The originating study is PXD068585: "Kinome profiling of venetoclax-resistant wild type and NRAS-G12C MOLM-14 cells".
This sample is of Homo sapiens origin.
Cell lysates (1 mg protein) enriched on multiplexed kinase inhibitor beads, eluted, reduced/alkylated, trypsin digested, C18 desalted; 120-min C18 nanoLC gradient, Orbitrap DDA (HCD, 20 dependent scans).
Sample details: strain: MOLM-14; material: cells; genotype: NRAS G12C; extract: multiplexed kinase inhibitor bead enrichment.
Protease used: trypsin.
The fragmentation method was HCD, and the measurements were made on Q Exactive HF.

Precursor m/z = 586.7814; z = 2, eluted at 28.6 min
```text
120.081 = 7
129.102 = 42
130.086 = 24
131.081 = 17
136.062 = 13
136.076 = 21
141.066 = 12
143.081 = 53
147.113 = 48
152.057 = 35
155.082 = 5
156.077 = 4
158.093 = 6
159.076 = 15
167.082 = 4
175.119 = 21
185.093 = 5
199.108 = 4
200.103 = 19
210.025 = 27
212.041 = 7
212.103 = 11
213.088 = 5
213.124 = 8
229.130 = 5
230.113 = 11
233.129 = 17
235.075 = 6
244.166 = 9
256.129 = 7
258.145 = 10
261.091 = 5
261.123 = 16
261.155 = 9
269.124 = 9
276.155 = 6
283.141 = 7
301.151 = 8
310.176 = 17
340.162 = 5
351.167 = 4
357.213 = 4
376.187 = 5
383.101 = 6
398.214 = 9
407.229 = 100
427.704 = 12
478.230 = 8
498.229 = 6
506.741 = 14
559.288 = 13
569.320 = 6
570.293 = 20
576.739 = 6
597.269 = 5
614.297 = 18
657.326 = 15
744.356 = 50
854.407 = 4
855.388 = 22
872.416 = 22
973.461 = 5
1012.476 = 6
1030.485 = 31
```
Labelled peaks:
147.113  y(1)
310.176  y(2)
407.229  y(3)
570.293  y(4)
657.326  y(5)
744.356  y(6)
872.416  y(7)
973.461  y(8)
1030.485  y(9)
143.081  b(2)
200.103  b(3)
301.151  b(4)
129.102  y(1)-18
130.086  y(1)-17
854.407  y(7)-18
855.388  y(7)-17
427.704  y(7)-18^2+
478.230  y(8)-18^2+
1012.476  y(9)-18
506.741  y(9)-18^2+
283.141  b(4)-18
498.229  b(6)-18
131.081  internal GT-28
141.066  internal GT-18
159.076  internal GT
212.103  internal TQ-18
230.113  internal TQ
233.129  internal YP-28
261.123  internal YP
136.076  Imm-Y
Sequence: AAGTQSSYPYK
Reliability: 0.99
Error: -2.3 ppm | Cleavages seen: 9 of 10 | Source protein: Ribokinase (RBKS, Q9H477) | Protein's organism: Homo sapiens | Measured neutral mass: 1171.548 Da | Termini: one end was not made by the enzyme | Order taken from the database: none